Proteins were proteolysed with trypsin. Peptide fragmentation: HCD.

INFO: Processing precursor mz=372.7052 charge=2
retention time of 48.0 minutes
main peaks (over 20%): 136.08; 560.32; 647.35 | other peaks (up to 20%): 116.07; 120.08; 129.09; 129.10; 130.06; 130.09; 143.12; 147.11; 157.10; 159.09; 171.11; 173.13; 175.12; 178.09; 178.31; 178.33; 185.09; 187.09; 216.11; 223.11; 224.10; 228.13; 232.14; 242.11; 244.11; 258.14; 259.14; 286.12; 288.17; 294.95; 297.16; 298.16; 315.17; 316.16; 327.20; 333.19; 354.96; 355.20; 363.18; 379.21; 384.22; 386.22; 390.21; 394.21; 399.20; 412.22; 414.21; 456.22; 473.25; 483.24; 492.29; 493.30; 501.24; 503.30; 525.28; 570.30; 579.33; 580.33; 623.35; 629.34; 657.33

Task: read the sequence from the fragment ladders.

The precursor ion (m/z 372.7052, charge 2+) has a neutral mass of 743.396 Da.

With water plus a proton (19.018) as the starting point, the y ladder from the C-terminus reads:
y1 147.11: +128.09 = K
y2 333.19: +186.08 = W
y3 390.21: +57.02 = G
y4 503.30: +113.09 = L/I
y5 560.32: +57.02 = G
y6 647.35: +87.03 = S
Interval from the last y ion to the full peptide (MH+): 97.05 = P

The b ladder begins at 1.007 (a proton) and is read from the N-terminus:
b2 185.09: +184.08 = a mass that would fit P + S
b3 242.11: +57.02 = G
b4 355.20: +113.09 = L/I
b5 412.22: +57.02 = G
Going from the last b ion to the whole peptide (MH+ minus water): 314.17 = a mass that would fit K + W

Sequence matched: PSGLGWK (theoretical mass 743.397 Da). Telling L from I takes more than these masses.

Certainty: 99%
Fragment matches:
ion	m/z
y1-H2O	129.10
y1-NH3	130.09
int. GL-CO	143.12
y1	147.11
a2	157.10
imm W	159.09
int. GL	171.11
b2	185.09
int. GW-CO	216.11
b3-H2O	224.10
int. GLG	228.13
b3	242.11
int. GW	244.11
int. SGL	258.14
int. SGLG	315.17
y2-NH3	316.16
a4	327.20
y2	333.19
b4	355.20
a5	384.22
y3	390.21
b5-H2O	394.21
b5	412.22
int. GLGW	414.21
y4	503.30
y5	560.32
y6-H2O	629.34
y6	647.35